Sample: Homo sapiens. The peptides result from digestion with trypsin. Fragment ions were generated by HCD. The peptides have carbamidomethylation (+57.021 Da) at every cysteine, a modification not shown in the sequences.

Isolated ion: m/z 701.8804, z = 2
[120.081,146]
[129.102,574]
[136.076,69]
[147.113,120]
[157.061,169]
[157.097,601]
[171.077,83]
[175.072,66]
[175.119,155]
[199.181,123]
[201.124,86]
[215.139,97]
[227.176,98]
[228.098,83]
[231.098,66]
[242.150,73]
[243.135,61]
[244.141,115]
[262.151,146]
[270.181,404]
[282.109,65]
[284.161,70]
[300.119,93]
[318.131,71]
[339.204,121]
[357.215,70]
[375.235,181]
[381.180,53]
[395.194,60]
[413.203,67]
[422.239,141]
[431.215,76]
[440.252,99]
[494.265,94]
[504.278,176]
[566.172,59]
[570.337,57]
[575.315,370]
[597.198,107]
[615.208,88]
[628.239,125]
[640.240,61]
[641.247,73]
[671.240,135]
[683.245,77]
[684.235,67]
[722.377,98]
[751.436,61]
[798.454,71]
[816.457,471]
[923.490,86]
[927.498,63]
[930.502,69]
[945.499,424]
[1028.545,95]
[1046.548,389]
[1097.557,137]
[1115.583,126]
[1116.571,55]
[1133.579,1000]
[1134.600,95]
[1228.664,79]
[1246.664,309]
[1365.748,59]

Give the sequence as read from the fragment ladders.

The precursor is at m/z 701.8804, its charge is 2+, and its neutral mass is 1401.746 Da.

y series from the C-terminal end, starting value H2O + H+ (19.018):
y1 175.119: +156.101 = R
y2 262.151: +87.032 = S
y3 375.235: +113.084 = L/I
y4 504.278: +129.043 = E
y5 575.315: +71.037 = A
y7 816.457: +241.142 = a gap, perhaps L/I + Q
y8 945.499: +129.042 = E
y9 1046.548: +101.049 = T
y10 1133.579: +87.031 = S
y11 1246.664: +113.085 = L/I
Subtract the last y ion from the whole peptide (MH+): 156.09 = a gap, perhaps R, or G + V

b fragments, read from the N-terminus, starting with one proton (1.007):
b? 157.097: +156.090 = a gap, perhaps R, or G + V
b? 270.181: +113.084 = L/I
b? 357.215: +87.034 = S

That gives [156.090 Da]LSTE[241.142 Da]AELSR; these steps do not settle the rest. Read L as L or I.

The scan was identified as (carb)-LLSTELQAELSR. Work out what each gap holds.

- (carb)-L: calculated 156.090, observed 156.090
- LQ: calculated 241.143, observed 241.142
Calculated mass 1401.746 Da; observed 1401.746 Da.

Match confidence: very high, 99%
Peak assignments:
  1133.579 y_10
  157.097 b_1
  129.102 a_1
  816.457 y_7
  945.499 y_8
  270.181 b_2
  1046.548 y_9
  575.315 y_5
  1246.664 y_11
  375.235 y_3
  504.278 y_4
  175.119 y_1
  262.151 y_2
  339.204 b_3-18
  244.141 y_2-18
  440.252 b_4-18
  215.139 int. EL-28
  300.119 int. STE-18
  201.124 int. LS
  431.215 int. LSTE
  242.150 int. LQ
  798.454 y_7-18
  318.131 int. STE
  357.215 b_3
  231.098 int. TE
  927.498 y_8-18
  243.135 int. EL